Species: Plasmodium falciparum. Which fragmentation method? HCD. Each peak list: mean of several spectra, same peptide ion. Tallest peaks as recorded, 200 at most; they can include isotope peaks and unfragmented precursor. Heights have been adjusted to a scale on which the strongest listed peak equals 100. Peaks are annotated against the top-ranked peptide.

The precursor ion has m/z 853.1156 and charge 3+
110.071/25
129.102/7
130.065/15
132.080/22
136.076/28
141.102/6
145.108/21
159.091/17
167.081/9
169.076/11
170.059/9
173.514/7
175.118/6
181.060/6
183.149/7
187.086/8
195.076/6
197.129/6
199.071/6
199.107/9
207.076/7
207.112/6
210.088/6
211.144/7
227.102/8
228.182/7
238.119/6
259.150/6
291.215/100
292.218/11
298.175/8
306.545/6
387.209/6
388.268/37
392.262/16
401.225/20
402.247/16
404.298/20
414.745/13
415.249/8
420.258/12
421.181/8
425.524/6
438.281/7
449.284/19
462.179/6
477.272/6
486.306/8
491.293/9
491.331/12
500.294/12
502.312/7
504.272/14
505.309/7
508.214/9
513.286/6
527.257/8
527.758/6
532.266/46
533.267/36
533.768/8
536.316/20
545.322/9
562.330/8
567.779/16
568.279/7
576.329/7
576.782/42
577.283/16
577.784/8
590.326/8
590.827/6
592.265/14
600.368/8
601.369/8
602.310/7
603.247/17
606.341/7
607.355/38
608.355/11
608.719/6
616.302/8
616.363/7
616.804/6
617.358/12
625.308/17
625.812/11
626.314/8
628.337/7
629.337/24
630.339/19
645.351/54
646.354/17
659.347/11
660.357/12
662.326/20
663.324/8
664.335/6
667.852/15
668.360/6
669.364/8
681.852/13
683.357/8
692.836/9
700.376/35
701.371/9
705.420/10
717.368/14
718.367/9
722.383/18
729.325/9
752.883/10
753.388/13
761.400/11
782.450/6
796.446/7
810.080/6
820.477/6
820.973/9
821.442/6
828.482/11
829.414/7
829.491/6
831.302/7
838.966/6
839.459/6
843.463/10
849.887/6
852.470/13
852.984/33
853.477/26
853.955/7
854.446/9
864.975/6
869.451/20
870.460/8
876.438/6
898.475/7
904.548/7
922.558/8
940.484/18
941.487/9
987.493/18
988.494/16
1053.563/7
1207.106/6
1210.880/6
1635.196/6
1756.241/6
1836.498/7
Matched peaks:
291.215,y1
645.351,b5
532.266,b4
576.782,b10++
607.355,y5
110.071,Imm-H
145.108,intact tag
536.316,y4
401.225,b3
869.451,y7
449.284,y3
722.383,y6
940.484,y8
625.308,b11++
646.354,b5 isotope
392.262,y2
567.779,b10-H2O++
577.283,b10++ isotope
504.272,a4
717.368,b13++
753.388,b14++ isotope
681.852,b12++
617.358,a5
608.355,y5 isotope
625.812,b11++ isotope
292.218,y1 isotope
752.883,b14++
941.487,y8 isotope
508.214,internal-PAHDS
298.175,internal-SPL
616.302,b11-H2O++
590.326,y5-NH3
870.460,y7 isotope
421.181,internal-PAHD
626.314,b11++ 2nd isotope
577.784,b10++ 2nd isotope
1053.563,y9
568.279,b10-H2O++ isotope
616.804,b11-H2O++ isotope
Top candidate: (+144.10)-AANMIPAHDSPLAALAFDASGTK(+144.10)
Probability correct: 99%
PTMs: an iTRAQ 4-plex tag on the N-terminus and an iTRAQ 4-plex tag on K23 | Chemical formula: C107[13C]6H181N29[15N]2O34S | Monoisotopic mass: 2556.3250 Da | Share of listed intensity explained: 39% | Cleavages seen: 16 of 22